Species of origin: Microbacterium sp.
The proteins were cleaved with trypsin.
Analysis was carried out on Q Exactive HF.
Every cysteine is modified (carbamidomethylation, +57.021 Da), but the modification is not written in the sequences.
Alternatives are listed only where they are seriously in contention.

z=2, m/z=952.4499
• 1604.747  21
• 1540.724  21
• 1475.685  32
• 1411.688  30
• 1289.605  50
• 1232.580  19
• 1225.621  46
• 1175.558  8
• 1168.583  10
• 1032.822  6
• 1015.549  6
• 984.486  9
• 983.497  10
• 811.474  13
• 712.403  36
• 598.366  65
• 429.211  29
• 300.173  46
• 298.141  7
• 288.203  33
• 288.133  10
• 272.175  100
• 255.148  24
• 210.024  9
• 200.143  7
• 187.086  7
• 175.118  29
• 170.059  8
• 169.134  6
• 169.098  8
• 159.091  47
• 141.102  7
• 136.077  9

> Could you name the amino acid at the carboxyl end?
R (arginine).

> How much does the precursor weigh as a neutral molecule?
1902.885 Da; that is (m/z − 1.00728) times 2.

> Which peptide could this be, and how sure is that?
- WIEWGGCGM[Oxidation]VNPNVLR [firm, 99%]

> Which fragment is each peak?
y1 = 175.118 | y2 = 288.203 | y5 = 598.366 | y6 = 712.403 | y7 = 811.474 | y9 = 1015.549 | y10 = 1175.558 | y11 = 1232.580 | y12 = 1289.605 | y13 = 1475.685 | y14 = 1604.747 | b2 = 300.173 | b3 = 429.211 | y11-CH4SO = 1168.583 | y13-CH4SO = 1411.688 | y14-CH4SO = 1540.724 | a2 = 272.175 | imm. W = 159.091

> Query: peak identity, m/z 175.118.
The signal at m/z 175.118 is annotated y1: the last residue (R), charge 1+.